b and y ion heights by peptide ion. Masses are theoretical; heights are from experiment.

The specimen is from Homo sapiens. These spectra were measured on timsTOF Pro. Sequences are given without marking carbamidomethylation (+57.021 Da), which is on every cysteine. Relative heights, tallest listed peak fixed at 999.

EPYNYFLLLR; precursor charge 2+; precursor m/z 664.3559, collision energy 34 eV
[288.203,225] y2
[401.287,379] y3
[514.371,999] y4
[661.440,990] y5
[824.503,247] y6
[938.546,288] y7
[1101.609,152] y8
[1198.662,79] y9

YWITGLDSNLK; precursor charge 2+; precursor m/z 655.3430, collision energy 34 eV
[350.150,817] b2
[461.272,258] y4
[463.234,271] b3
[564.282,422] b4
[576.299,258] y5
[689.383,302] y6
[746.404,477] y7
[847.452,419] y8
[960.536,999] y9
[1146.615,196] y10
[1163.573,189] b10

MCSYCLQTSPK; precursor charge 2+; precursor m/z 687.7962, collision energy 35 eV
[292.078,679] b2
[331.198,440] y3
[379.110,288] b3
[432.245,619] y4
[542.174,147] b4
[560.304,413] y5
[673.388,999] y6
[702.204,326] b5
[833.419,369] y7
[943.347,423] b7
[996.482,559] y8
[1083.514,657] y9
[1243.545,353] y10

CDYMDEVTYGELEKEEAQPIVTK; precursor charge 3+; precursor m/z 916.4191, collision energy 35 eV
[276.065,330] b2
[347.229,171] y3
[439.128,367] b3
[443.256,318] y8²⁺
[557.366,232] y5
[570.169,506] b4
[571.824,363] y10²⁺
[636.346,347] y11²⁺
[685.196,200] b5
[756.461,396] y7
[785.920,477] y14²⁺
[814.238,310] b6
[913.307,440] b7
[917.975,999] y16²⁺
[931.877,493] b15²⁺
[967.509,302] y17²⁺
[1014.354,200] b8
[1031.917,261] b17²⁺
[1032.031,339] y18²⁺
[1089.544,351] y19²⁺
[1155.064,444] y20²⁺
[1234.439,118] b10
[1236.596,408] y21²⁺
[1271.684,98] y11

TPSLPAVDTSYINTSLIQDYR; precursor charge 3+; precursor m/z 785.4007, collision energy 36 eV
[338.182,619] y2
[399.224,500] b4
[453.209,589] y3
[498.261,420] y8²⁺
[555.283,999] y9²⁺
[567.314,809] b6
[581.268,939] y4
[666.382,589] b7
[694.352,589] y5
[807.436,390] y6
[894.444,799] y15²⁺
[894.468,579] y7
[969.489,380] b10
[995.516,619] y8
[1109.559,869] y9
[1132.552,529] b11
[1222.643,490] y10

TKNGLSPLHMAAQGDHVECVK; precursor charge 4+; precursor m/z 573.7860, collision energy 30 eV
[230.150,661] b2
[386.195,612] y6²⁺
[401.214,654] b4
[406.212,253] y3
[443.708,739] y7²⁺
[514.298,127] b5
[535.254,549] y4
[571.767,760] y10²⁺
[601.330,246] b6
[607.285,246] y11²⁺
[634.323,577] y5
[672.805,999] y12²⁺
[675.353,492] b13²⁺
[741.335,450] y13²⁺
[771.382,443] y6
[811.467,591] b8
[846.403,422] y15²⁺
[943.430,190] y8
[1213.563,415] y11

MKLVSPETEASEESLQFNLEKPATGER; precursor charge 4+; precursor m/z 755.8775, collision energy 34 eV
[260.143,734] b2
[315.664,622] y6²⁺
[361.183,112] y3
[373.227,376] b3
[379.711,349] y7²⁺
[444.233,432] y8²⁺
[462.231,395] y4
[472.295,558] b4
[500.775,553] y9²⁺
[508.260,437] b9²⁺
[533.268,297] y5
[543.779,386] b10²⁺
[557.796,330] y10²⁺
[559.327,358] b5
[587.295,404] b11²⁺
[630.321,683] y6
[631.330,270] y11²⁺
[656.380,46] b6
[695.360,567] y12²⁺
[751.902,218] y13²⁺
[758.416,330] y7
[785.423,372] b7
[795.418,492] y14²⁺
[816.395,353] b15²⁺
[859.939,934] y15²⁺
[880.425,418] b16²⁺
[886.470,734] b8
[887.458,353] y8
[924.460,414] y16²⁺
[967.976,999] y17²⁺
[1000.542,190] y9
[1003.495,274] y18²⁺
[1015.513,316] b9
[1086.550,102] b10
[1114.585,506] y10
[1118.540,335] y20²⁺
[1244.617,112] b22²⁺
[1261.654,246] y11
[1389.712,283] y12
[1431.667,172] b13

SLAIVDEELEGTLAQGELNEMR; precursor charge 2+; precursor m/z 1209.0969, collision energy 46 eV
[272.160,685] b3
[435.202,635] y3
[484.313,571] b5
[549.245,999] y4
[662.329,385] y5
[728.383,571] b7
[848.393,371] y7
[970.509,143] b9
[976.452,428] y8
[1047.489,350] y9
[1160.573,214] y10
[1261.620,663] y11

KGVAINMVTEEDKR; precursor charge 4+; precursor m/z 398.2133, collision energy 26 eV
[303.214,626] y2
[356.229,999] b4
[389.190,604] y6²⁺
[418.241,395] y3
[438.725,731] y7²⁺
[469.313,679] b5
[522.281,663] b10²⁺
[547.283,731] y4
[583.356,626] b6
[676.326,693] y5
[714.397,447] b7
[777.374,984] y6
[876.442,425] y7

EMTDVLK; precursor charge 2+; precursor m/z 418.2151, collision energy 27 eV
[260.197,578] y2
[359.265,421] y3
[474.292,565] y4
[477.165,509] b4
[575.340,999] y5
[706.380,408] y6

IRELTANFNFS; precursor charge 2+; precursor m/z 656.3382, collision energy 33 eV
[253.118,714] y2
[367.161,560] y3
[512.319,999] b4
[613.367,968] b5
[684.404,948] b6
[798.447,744] b7
[800.357,428] y7
[945.515,571] b8
[1042.484,662] y9
[1059.558,652] b9

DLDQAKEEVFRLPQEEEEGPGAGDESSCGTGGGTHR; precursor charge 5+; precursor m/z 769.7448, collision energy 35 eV
[312.178,492] y2
[344.145,229] b3
[413.226,378] y3
[451.699,722] y9²⁺
[470.247,277] y4
[472.204,210] b4
[495.215,330] y10²⁺
[543.241,258] b5
[584.290,253] y6
[588.283,425] b10²⁺
[660.765,497] y13²⁺
[666.333,387] b11²⁺
[685.338,301] y7
[689.276,488] y14²⁺
[722.875,296] b12²⁺
[724.795,645] y15²⁺
[742.359,263] y8
[771.402,531] b13²⁺
[801.832,497] y17²⁺
[830.342,344] y18²⁺
[894.864,301] y19²⁺
[899.952,373] b15²⁺
[929.421,234] b8
[964.473,296] b16²⁺
[1028.490,435] b9
[1028.995,253] b17²⁺
[1093.516,999] b18²⁺
[1122.027,296] b19²⁺
[1205.496,196] y12
[1331.659,86] b11